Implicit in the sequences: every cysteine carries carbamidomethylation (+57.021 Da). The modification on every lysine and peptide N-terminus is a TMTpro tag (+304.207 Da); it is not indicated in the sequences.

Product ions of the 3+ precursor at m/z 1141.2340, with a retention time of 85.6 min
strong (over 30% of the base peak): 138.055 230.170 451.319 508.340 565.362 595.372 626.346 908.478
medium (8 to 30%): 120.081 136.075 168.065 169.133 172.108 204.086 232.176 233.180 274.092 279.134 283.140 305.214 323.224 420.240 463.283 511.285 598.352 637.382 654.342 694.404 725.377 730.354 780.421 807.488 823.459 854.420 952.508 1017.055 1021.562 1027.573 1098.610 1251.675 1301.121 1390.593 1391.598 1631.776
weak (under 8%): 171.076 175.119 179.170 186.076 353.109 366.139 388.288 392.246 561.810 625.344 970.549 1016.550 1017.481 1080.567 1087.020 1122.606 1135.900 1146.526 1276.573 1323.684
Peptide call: DFSAEYEEDGKYEGLQEWEGK (confidence 99%)
Modifications: only the fixed ones; Theoretical neutral mass: 3420.6819 Da; Intensity explained: 41%; Bond coverage: 13 of 20; From protein: Apolipoprotein B-100 (APOB, P04114); Protein positions: 3953-3973; Species: Homo sapiens
Ion assignments: y1 at 451.319, y2 at 508.340, y3 at 637.382, y4 at 823.459, y5 at 952.508, y6 at 1080.567, y12++ at 1016.550, b1 at 420.240, b3 at 654.342, b4 at 725.377, b5 at 854.420, b6 at 1017.481, b7 at 1146.526, b9 at 1390.593, a1 at 392.246, a3 at 626.346, imm(F) at 120.081, imm(Y) at 136.075, cleaved tag at 305.214, y12++ M+1 at 1017.055, b9 M+1 at 1391.598

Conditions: Species of origin: Homo sapiens. Digestion protease: trypsin. Instrument and fragmentation method: Orbitrap Exploris 480, HCD.